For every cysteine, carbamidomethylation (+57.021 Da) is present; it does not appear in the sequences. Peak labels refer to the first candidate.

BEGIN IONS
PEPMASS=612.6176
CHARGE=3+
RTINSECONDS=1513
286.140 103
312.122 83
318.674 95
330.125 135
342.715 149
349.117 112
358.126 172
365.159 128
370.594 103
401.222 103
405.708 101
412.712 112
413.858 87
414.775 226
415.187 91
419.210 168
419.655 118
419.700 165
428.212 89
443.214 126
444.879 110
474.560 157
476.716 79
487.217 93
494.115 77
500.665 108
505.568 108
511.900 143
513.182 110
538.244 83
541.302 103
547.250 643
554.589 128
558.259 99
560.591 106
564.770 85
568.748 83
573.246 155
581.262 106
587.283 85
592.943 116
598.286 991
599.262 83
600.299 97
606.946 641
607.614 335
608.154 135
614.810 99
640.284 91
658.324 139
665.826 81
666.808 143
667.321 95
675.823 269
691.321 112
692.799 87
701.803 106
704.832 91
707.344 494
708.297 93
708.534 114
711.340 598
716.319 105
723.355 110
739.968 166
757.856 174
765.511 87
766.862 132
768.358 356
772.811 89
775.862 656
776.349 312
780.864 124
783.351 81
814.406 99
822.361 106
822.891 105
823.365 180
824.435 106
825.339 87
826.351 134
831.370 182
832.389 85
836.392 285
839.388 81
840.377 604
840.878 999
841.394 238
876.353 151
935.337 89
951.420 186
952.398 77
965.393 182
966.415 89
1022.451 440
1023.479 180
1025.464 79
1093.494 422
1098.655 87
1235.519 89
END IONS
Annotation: y(6) 707.34, y(7) +E 836.39, y(8) +D 951.42, y(9) +A 1022.45, y(10) +A 1093.49, y(10)²⁺ 547.25, y(12)²⁺ +EK 675.82, y(13)²⁺ +A 711.34, y(13)³⁺ 474.56, y(14)²⁺ +E 775.86, y(15)²⁺ +E 840.38, y(15)³⁺ 560.59, b(2) +[+43.0058]-LE 286.14, b(3) +E 415.19, b(7) 814.41, b(8)²⁺ +A 443.21, y(10)-H2O²⁺ 538.24, y(12)-H2O²⁺ 666.81, y(14)-H2O²⁺ 766.86, y(15)-H2O²⁺ 831.37, parent-NH3³⁺ 606.95, y(15)²⁺ isotope 840.88
Peptide call: [+43.0058]-LEEAEKAADESERGMK (very likely)
PTMs: carbamylation on the N-terminus | Theoretical neutral mass: 1834.8367 Da | Mass error: -3.1 ppm | Intensity explained: 42% | Backbone bonds with an ion: 9 of 15

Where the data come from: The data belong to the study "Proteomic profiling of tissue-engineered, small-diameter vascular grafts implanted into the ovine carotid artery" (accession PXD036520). The sample was taken from Ovis aries. Protease: trypsin. Instrument: timsTOF Pro.